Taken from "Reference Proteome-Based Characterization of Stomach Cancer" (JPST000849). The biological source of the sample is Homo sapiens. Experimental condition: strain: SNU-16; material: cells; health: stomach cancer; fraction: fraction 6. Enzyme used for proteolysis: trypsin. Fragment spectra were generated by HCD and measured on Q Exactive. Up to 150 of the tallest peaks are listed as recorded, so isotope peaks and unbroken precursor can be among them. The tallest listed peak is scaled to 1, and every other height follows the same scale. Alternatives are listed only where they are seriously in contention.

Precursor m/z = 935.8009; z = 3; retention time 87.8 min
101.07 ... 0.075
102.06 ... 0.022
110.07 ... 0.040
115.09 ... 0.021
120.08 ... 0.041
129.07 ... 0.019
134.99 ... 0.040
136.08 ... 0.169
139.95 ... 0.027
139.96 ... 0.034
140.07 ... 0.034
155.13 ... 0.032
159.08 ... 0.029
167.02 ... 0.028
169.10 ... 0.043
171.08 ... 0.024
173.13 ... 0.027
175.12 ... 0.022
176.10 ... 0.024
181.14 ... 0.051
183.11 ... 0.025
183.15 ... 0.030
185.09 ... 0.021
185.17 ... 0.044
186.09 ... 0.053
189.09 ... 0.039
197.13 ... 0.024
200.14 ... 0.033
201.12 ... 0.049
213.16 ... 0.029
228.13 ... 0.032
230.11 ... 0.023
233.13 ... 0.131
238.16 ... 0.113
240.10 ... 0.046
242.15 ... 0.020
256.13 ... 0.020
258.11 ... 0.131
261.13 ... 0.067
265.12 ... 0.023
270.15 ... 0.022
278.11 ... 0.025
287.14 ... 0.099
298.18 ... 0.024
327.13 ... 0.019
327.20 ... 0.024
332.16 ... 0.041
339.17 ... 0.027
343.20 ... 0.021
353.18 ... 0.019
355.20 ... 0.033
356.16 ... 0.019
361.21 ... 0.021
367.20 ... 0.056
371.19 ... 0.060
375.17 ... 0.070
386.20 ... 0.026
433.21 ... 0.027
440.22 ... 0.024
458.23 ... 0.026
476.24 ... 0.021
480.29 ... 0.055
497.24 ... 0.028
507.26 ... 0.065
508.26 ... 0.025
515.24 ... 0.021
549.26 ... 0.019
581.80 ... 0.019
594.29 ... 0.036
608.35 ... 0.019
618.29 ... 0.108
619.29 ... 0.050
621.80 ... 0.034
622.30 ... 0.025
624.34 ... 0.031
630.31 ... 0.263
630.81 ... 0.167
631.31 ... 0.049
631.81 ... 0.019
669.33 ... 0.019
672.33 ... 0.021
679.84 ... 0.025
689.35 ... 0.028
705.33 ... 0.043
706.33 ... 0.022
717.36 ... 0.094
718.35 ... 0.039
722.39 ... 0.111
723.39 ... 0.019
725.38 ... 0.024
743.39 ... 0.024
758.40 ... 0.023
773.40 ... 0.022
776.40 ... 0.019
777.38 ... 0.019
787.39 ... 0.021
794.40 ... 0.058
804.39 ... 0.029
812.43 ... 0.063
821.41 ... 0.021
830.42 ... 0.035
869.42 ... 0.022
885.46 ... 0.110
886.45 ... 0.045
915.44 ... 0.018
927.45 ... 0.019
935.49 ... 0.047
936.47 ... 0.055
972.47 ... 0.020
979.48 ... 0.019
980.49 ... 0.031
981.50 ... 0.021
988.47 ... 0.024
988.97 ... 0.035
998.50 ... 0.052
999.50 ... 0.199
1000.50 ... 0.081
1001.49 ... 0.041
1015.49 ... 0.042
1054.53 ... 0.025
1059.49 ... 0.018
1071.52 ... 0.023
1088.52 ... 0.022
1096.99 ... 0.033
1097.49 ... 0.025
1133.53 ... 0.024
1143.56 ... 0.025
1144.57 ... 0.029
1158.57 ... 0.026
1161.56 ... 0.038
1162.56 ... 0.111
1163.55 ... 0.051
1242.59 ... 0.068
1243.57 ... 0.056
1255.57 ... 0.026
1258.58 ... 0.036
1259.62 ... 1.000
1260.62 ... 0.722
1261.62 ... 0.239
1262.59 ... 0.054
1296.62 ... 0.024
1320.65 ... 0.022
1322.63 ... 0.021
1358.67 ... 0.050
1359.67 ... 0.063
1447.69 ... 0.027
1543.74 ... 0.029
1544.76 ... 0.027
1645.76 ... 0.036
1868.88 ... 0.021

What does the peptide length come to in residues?
Length: 26 residues.

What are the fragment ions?
181.14 y1 +R[+6.0201], 238.16 y2 +G, 367.20 y3 +E, 480.29 y4 +L, 608.35 y5 +Q, 722.39 y6 +N, 885.46 y7 +Y, 999.50 y8 +N, 1162.56 y9 +Y, 1259.62 y10 +P, 1358.67 y11 +V, 679.84 y11²⁺, 1543.74 y13 +GQ, 988.47 y17²⁺, 189.09 b2 +TS, 476.24 b5 +SIS, 630.31 b7 +GP, 743.39 b8 +L, 830.42 b9 +S, 998.50 b11 +PA, 1161.56 b12 +Y, 1447.69 b15 +TGQ, 353.18 y6-NH3²⁺, 1144.57 y9-H2O, 1242.59 y10-NH3, 621.80 y10-NH3²⁺, 979.48 y17-H2O²⁺, 171.08 b2-H2O, 258.11 b3-H2O, 371.19 b4-H2O, 458.23 b5-H2O, 515.24 b6-H2O, 725.38 b8-H2O, 812.43 b9-H2O, 980.49 b11-H2O, 1143.56 b12-H2O, 159.08 internal TG, 169.10 internal PA, 173.13 internal SI-CO, 183.11 internal SI-H2O, 185.09 internal SP, 186.09 internal GQ, 197.13 internal VP, 200.14 internal QV-CO, 201.12 internal SI, 228.13 internal QV, 233.13 internal PY-CO, 242.15 internal QL, 256.13 internal SPA, 261.13 internal PY, 265.12 internal YT, 278.11 internal YN, 287.14 internal TGQ, 332.16 internal PAY, 355.20 internal ISGP, 375.17 internal PYN, 386.20 internal TGQV, 433.21 internal PAYT, 618.29 internal PAYTGQ, 101.07 Q immonium, 102.06 E immonium, 136.08 Y immonium, 619.29 internal PAYTGQ isotope, 723.39 y6 isotope, 981.50 b11-H2O isotope, 988.97 y17²⁺ isotope, 1000.50 y8 isotope, 1260.62 y10 isotope, 1261.62 y10 2nd isotope, 1359.67 y11 isotope

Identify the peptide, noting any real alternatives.
1. TSSISGPLSPAYTGQVPYNYNQLEGR[+6.0201] (secure, 99%)

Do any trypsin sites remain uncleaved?
Missed cleavages: none.

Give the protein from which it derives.
Isoform 2 of Spectrin beta chain, non-erythrocytic 1 (SPTBN1, Q01082-3), residues 6 to 31.